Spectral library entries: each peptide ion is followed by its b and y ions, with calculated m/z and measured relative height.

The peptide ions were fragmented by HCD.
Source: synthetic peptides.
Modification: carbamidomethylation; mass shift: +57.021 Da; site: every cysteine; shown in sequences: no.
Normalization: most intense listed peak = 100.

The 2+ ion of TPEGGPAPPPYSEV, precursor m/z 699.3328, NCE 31
118.086 5.23 <y1>
199.108 4.90 <b2>
247.129 4.20 <y2>
328.150 3.11 <b3>
334.161 10.58 <y3>
385.172 2.61 <b4>
442.193 6.49 <b5>
497.224 2.19 <y4>
539.246 2.53 <b6>
594.277 14.42 <y5>
610.283 100.00 <b7>
691.330 33.35 <y6>
707.336 23.44 <b8>
788.383 57.13 <y7>
804.389 14.79 <b9>
901.441 0.78 <b10>
1064.505 22.18 <b11>
1151.537 8.43 <b12>
1280.579 3.36 <b13>

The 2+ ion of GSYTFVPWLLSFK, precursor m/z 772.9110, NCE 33
147.113 12.85 <y1>
294.181 11.65 <y2>
381.213 21.83 <y3>
409.172 10.10 <b4>
445.760 3.54 <y7++>
494.297 25.05 <y4>
495.295 2.80 <y8++>
607.381 18.23 <y5>
744.400 3.03 <y12++>
793.461 7.45 <y6>
890.513 100.00 <y7>
989.582 25.73 <y8>
1136.650 14.04 <y9>
1237.698 4.38 <y10>

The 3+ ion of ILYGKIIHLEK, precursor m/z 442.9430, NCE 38
147.113 55.27 <y1>
227.175 29.93 <b2>
263.653 2.82 <y4++>
276.155 34.47 <y2>
376.737 4.05 <y6++>
389.239 60.64 <y3>
390.239 11.25 <b3>
440.784 11.02 <y7++>
469.295 20.15 <y8++>
469.795 6.80 <b8++>
526.298 100.00 <y4>
550.827 18.19 <y9++>
575.355 19.64 <b5>
607.369 5.37 <y10++>
639.382 64.45 <y5>
688.439 7.40 <b6>
752.466 66.26 <y6>
880.561 10.06 <y7>
937.583 49.17 <y8>
938.582 20.43 <b8>
1100.646 5.83 <y9>